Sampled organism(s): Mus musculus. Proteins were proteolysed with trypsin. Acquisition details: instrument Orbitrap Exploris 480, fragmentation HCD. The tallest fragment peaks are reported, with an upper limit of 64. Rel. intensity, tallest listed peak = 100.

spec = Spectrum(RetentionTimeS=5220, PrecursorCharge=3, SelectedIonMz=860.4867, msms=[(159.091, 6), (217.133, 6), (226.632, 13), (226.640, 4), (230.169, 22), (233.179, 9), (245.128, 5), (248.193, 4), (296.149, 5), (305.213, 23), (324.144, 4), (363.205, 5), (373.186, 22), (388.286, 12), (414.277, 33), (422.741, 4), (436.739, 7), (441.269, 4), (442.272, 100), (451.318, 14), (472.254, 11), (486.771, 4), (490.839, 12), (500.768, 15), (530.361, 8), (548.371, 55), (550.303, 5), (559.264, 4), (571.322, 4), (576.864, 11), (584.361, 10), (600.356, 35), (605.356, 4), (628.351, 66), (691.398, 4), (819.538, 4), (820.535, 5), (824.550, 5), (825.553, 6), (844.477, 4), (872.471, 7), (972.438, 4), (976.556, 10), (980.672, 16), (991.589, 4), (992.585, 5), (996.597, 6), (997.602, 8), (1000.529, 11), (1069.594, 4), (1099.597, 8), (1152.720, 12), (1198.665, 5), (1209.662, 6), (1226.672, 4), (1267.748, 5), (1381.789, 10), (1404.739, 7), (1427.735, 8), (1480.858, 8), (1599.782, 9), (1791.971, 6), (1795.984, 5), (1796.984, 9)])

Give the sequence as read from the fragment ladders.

With a charge of 3+, the precursor at m/z 860.4867 amounts to 2578.438 Da as a neutral molecule.

From the C-terminus, the y series, with water plus one proton (19.018) as its origin:
y1 451.318: +432.300 = K(+304.21)
y2 548.371: +97.053 = P
y3 980.672: +432.301 = K(+304.21)
y5 1152.720: +172.048 = tentatively D + G, order unknown
y6 1267.748: +115.028 = D
y7 1381.789: +114.041 = N
y8 1480.858: +99.069 = V
End of the y ladder to MH+: 1098.59 = a gap of unknown composition

b ladder from the N-terminus, baseline proton = 1.007:
b1 442.272: +441.265 = H with the terminal +304.21
b2 628.351: +186.079 = W
b4 872.471: +244.120 = tentatively F + P, or L/I + M, order unknown
b5 1000.529: +128.058 = Q
b6 1099.597: +99.068 = V
b7 1198.665: +99.068 = V
b9 1427.735: +229.070 = tentatively D + N, order unknown
b11 1599.782: +172.047 = tentatively D + G, order unknown
Subtracting water and the last b ion from MH+: 961.65 = a gap of unknown composition

Reading, N- to C-terminus: [TMTpro]-HW<244.120>QVVND<172.047>K[TMTpro]PK[TMTpro] (unresolved stretches are given as masses).

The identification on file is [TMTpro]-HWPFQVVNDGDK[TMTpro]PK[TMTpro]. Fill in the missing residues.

PF weighs 244.121, for the gap of 244.120.
GD weighs 172.048, for the gap of 172.047.
The whole peptide comes to 2578.448 Da, against 2578.438 measured.

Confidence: 99%
Fragment matches:
451.318,y1
548.371,y2
980.672,y3
490.839,y3^2
1152.720,y5
576.864,y5^2
1267.748,y6
1381.789,y7
691.398,y7^2
1480.858,y8
976.556,y12^2
1069.594,y13^2
442.272,b1
628.351,b2
363.205,b3^2
872.471,b4
436.739,b4^2
1000.529,b5
500.768,b5^2
1099.597,b6
550.303,b6^2
1198.665,b7
1427.735,b9
1599.782,b11
530.361,y2-H2O
414.277,a1
600.356,a2
844.477,a4
217.133,int(PF-CO)
245.128,int(PF)
373.186,int(PFQ)
472.254,int(PFQV)
559.264,int(WPFQ)
571.322,int(PFQVV)
605.356,int(GDK[TMTpro])
159.091,W immonium
305.213,cleaved tag